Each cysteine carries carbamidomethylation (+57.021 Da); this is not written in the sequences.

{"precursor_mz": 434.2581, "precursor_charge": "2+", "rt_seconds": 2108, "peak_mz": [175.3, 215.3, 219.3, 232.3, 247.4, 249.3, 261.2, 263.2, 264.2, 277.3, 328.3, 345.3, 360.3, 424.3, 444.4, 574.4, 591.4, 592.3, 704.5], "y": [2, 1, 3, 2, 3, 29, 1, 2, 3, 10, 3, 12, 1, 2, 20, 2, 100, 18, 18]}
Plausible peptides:
1. YLFVIGR [0.99]
Modified residues: none
Elemental formula: C43H66N10O9
Monoisotopic mass: 866.5014 Da
Intensity explained: 93%
Precursor neutral mass: 866.502 Da
Residues the ladder does not order: none
Peak annotations: 175.3 -> y1+ | 232.3 -> y2+ | 249.3 -> a2+ | 277.3 -> b2+ | 328.3 -> y3-NH3+ | 345.3 -> y3+ | 424.3 -> b3+ | 444.4 -> y4+ | 591.4 -> y5+ | 592.3 -> y5+ iso1 | 704.5 -> y6+

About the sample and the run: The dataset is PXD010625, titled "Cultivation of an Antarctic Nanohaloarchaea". Experimental condition: run type: fraction series; organism: Candidatus Nanohaloarchaeum antarcticus with Halorubrum lacusprofundi (enrichment co-culture); material: cells (whole cell protein extract); extract: SDS-PAGE gel slice, in-gel trypsin digest; fraction: gel slice 52-95 kDa. Protease: trypsin. The experiment used Orbitrap Fusion Lumos as its mass spectrometer. Fragments were measured at unit resolution, so match them within 0.5 m/z.